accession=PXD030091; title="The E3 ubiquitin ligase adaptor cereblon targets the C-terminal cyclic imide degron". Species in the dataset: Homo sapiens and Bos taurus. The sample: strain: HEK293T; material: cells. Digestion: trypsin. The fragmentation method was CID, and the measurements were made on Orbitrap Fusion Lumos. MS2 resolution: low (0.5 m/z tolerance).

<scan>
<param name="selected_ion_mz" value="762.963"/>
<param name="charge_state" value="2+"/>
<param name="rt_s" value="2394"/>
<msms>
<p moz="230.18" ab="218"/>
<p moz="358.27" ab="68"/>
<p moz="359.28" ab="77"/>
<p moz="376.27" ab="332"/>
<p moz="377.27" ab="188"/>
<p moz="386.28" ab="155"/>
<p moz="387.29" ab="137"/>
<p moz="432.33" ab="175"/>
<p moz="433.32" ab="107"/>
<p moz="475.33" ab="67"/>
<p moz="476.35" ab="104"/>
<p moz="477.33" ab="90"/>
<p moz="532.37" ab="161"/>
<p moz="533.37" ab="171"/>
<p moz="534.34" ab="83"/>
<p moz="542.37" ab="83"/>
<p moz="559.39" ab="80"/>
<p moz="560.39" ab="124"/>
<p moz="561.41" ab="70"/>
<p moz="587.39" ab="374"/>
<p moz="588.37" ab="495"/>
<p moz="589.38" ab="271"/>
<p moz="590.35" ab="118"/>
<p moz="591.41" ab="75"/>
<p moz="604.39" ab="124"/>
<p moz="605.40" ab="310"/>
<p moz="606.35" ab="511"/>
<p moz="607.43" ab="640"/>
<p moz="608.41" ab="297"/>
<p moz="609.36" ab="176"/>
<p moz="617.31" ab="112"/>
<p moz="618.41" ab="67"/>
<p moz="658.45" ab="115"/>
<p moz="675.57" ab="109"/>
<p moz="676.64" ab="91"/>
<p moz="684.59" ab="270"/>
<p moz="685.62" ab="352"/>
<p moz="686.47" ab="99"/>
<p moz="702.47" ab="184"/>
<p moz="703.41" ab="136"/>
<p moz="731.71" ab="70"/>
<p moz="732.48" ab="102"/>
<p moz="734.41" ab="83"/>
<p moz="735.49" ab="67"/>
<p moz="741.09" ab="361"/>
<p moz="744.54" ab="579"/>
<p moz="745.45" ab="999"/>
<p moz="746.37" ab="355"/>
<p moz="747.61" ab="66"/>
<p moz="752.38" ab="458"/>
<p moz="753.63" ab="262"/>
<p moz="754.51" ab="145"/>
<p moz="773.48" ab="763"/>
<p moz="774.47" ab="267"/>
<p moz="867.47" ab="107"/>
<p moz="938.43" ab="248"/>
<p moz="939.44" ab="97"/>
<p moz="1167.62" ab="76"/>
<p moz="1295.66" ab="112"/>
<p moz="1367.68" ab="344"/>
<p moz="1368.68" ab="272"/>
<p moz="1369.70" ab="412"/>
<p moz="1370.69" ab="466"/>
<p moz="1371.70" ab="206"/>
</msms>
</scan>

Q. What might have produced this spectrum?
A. [TMT6plex]-K[TMT6plex]ADSSTTK[TMT6plex]
Confidence: 99%

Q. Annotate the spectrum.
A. 376.27 y1; 477.33 y2; 752.38 y5; 867.47 y6; 938.43 y7; 587.39 b1; 658.45 b2; 773.48 b3; 358.27 y1-H2O; 359.28 y1-NH3; 560.39 y3-H2O; 734.41 y5-H2O; 559.39 a1; 745.45 a3; 774.47 b3 iso1; 939.44 y7 iso1